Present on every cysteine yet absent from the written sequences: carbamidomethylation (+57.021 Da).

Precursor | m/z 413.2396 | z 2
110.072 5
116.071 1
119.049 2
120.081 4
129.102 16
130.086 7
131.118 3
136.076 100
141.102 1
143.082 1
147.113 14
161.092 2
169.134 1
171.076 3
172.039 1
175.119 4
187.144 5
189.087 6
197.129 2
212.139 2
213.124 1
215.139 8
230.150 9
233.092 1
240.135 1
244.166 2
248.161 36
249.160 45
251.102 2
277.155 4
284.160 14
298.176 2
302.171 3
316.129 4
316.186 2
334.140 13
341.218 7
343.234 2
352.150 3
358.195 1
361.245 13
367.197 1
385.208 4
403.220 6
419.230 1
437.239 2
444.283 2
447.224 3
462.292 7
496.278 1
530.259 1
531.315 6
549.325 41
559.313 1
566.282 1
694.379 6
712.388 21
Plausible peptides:
1. LYSTLTK (almost certain, 99%)
PTMs: none
Calculated monoisotopic mass: 824.4644 Da
Backbone bonds with an ion: 6 of 6
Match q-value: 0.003
Precursor neutral mass: 824.465 Da
Stretches of unproven order: none
Assigned peaks:
147.11  y1
248.16  y2
361.25  y3
462.29  y4
549.33  y5
712.39  y6
277.16  b2
129.10  y1-H2O
130.09  y1-NH3
230.15  y2-H2O
343.23  y3-H2O
444.28  y4-H2O
531.32  y5-H2O
694.38  y6-H2O
447.22  b4-H2O
249.16  a2
161.09  internal ST-CO
171.08  internal ST-H2O
187.14  internal TL-CO
189.09  internal ST
197.13  internal TL-H2O
215.14  internal TL
233.09  internal YS-H2O
251.10  internal YS
284.16  internal STL-H2O
298.18  internal TLT-H2O
302.17  internal STL
316.19  internal TLT
334.14  internal YST-H2O
352.15  internal YST
403.22  internal STLT
136.08  Y immonium

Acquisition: The study covers Spodoptera frugiperda and Trichoplusia ni. The protein sample was treated with trypsin for digestion. Note that fragments of known charge are reported as if singly charged.